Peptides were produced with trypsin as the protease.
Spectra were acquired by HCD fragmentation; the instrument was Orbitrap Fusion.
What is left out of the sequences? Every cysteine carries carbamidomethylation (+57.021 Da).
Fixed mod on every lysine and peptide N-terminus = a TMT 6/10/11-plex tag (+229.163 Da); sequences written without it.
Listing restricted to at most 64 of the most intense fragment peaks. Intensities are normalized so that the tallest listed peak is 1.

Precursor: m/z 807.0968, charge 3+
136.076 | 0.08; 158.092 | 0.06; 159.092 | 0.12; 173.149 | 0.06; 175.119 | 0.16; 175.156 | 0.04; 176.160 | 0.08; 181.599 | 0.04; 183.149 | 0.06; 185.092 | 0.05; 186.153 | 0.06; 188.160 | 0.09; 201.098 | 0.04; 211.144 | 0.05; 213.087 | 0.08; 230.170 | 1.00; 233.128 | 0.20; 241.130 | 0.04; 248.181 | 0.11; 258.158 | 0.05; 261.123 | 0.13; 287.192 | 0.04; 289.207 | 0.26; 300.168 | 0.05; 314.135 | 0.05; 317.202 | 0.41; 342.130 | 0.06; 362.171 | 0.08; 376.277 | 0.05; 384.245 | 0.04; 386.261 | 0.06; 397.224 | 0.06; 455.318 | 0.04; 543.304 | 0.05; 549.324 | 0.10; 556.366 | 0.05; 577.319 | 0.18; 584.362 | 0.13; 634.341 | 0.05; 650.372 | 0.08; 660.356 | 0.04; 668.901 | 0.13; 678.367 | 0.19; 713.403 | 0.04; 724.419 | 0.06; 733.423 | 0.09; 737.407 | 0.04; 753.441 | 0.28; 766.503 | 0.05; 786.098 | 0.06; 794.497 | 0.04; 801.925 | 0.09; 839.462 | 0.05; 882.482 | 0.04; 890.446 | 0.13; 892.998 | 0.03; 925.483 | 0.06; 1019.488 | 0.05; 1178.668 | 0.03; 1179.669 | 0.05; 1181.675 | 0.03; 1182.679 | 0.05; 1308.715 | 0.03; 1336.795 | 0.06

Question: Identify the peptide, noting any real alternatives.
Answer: {"SPYTPDEPKEPIWVM[Oxidation]R": "near certain, 99%"}

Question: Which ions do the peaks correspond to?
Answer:
136.076 → immonium Y
158.092 → y1-NH3
159.092 → immonium W
175.119 → y1
230.170 → whole tag
258.158 → y2-CH4SO
289.207 → a1
314.135 → int TPD
317.202 → b1
342.130 → int PDE
362.171 → int PYT
386.261 → a2
397.224 → int PIW
543.304 → y4-CH4SO
549.324 → a3
577.319 → b3
584.362 → int EPK
650.372 → a4
660.356 → b4-H2O
678.367 → b4
713.403 → int EPKE
737.407 → b9²⁺
753.441 → y6-CH4SO
794.497 → int PKEPI
801.925 → b10²⁺
882.482 → y7-CH4SO
890.446 → b6
925.483 → int PDEPKE
1019.488 → b7
1336.795 → y9-CH4SO